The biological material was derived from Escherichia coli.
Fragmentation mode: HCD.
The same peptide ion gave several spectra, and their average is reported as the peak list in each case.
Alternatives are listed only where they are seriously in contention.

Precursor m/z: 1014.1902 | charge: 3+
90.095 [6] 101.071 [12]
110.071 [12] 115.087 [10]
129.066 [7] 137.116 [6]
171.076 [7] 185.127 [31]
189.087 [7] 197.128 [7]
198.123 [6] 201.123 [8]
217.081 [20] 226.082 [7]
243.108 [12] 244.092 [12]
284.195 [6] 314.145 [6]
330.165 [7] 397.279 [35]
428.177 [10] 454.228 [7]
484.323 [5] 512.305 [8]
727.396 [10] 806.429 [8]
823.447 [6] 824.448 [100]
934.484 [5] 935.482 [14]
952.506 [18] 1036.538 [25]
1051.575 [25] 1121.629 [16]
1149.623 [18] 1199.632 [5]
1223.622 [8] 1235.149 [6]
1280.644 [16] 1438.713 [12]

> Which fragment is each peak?
185.127: y1, 284.195: y2, 397.279: y3, 512.305: y4, 727.396: y6, 824.448: y7, 952.506: y8, 1051.575: y9, 1223.622: y11, 1280.644: y12, 1438.713: y14, 1199.632: y22²⁺, 1235.149: y23²⁺, 217.081: b2, 330.165: b3, 1036.538: b9, 1149.623: b10, 935.482: y8-NH3, 189.087: a2, 1121.629: a10, 243.108: internal-NQ, 244.092: internal-QD, 314.145: internal-NQA, 428.177: internal-PSQD, 454.228: internal-PQVE, 101.071: imm. Q

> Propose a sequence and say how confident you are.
{"TDINQALNR[Label:13C(6)15N(4)]LPQVEGTGGDVQPSQDLVR[Label:13C(6)15N(4)]": 0.99}